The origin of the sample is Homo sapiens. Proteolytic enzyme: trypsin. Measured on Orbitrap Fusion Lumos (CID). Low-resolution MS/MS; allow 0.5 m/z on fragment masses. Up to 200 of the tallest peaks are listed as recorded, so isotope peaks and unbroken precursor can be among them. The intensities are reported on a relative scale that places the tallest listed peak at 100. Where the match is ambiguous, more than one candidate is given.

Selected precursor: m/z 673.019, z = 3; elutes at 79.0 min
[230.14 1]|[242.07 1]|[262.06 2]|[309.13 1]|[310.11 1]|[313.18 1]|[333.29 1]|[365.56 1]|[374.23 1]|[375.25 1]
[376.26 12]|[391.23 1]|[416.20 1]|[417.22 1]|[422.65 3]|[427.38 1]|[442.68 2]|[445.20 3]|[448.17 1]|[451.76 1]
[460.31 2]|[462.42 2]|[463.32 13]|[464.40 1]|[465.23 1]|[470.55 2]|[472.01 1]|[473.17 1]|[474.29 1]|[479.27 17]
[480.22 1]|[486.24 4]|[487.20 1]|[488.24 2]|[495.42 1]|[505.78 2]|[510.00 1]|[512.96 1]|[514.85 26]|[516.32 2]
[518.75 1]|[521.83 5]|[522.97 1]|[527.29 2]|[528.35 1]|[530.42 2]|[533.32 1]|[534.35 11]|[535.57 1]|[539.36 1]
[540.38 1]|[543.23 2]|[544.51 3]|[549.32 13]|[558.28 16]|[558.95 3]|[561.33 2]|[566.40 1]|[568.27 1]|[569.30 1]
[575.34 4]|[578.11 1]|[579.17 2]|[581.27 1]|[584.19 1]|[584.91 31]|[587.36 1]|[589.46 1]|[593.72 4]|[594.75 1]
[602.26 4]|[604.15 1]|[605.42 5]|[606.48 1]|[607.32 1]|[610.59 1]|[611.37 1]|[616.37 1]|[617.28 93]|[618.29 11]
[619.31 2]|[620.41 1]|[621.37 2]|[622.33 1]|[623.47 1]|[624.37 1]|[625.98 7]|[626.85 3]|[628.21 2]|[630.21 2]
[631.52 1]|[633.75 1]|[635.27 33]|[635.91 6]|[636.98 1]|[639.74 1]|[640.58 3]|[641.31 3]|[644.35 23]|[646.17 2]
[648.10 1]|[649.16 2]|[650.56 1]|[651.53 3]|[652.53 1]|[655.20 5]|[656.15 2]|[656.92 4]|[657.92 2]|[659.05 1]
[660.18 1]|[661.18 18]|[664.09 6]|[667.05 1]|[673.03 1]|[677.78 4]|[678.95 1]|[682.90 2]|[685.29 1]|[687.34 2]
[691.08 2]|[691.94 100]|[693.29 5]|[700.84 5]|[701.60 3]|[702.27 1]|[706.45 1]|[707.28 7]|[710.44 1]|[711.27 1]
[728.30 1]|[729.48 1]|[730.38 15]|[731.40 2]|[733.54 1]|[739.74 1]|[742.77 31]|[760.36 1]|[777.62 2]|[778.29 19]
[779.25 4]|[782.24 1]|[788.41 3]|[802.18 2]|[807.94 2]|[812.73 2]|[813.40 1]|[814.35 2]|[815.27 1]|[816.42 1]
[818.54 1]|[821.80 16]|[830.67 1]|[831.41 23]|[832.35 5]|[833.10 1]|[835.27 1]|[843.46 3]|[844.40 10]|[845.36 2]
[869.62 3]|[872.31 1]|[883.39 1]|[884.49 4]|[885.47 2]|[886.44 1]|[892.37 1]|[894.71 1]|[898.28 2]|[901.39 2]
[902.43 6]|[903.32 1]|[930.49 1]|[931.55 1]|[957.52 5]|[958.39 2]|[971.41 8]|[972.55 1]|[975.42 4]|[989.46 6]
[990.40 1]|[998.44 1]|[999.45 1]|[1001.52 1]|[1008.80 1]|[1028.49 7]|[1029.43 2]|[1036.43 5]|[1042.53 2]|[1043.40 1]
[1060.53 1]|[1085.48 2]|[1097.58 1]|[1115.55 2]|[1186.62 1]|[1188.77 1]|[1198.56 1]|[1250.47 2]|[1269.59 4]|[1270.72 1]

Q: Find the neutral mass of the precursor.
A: A neutral mass of 2016.035 Da follows from (m/z − 1.00728) × 3.

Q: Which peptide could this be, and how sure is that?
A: [TMT6plex]-NTLNGDLASATIPEESR (confidence 99%)

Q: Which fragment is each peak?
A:
617.28  y(5)
730.38  y(6)
831.41  y(7)
902.43  y(8)
989.46  y(9)
445.20  b(2)
844.40  b(6)
957.52  b(7)
479.27  b(7)++
1028.49  b(8)
514.85  b(8)++
700.84  b(12)++
971.41  y(9)-H2O
549.32  b(9)-H2O++
584.91  b(10)-H2O++
635.27  b(11)-H2O++
691.94  b(12)-H2O++
558.28  b(3) or b(9)++
644.35  b(11)++ or a(4)
778.29  y(15)-NH3++ or y(15)-H2O++
618.29  y(5) isotope
731.40  y(6) isotope
832.35  y(7) isotope
845.36  b(6) isotope
903.32  y(8) isotope
958.39  b(7) isotope
972.55  y(9)-H2O isotope
990.40  y(9) isotope
1029.43  b(8) isotope

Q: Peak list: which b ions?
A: b2, b6, b7, b8 and b12.

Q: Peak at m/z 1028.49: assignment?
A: The m/z 1028.49 peak is b(8), meaning the first 8 residues (NTLNGDLA), charge 1+.

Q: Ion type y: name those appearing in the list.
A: y5, y6, y7, y8 and y9.

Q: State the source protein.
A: Pleckstrin homology domain-containing family A member 3 (PLEKHA3, Q9HB20), residues 266 to 282.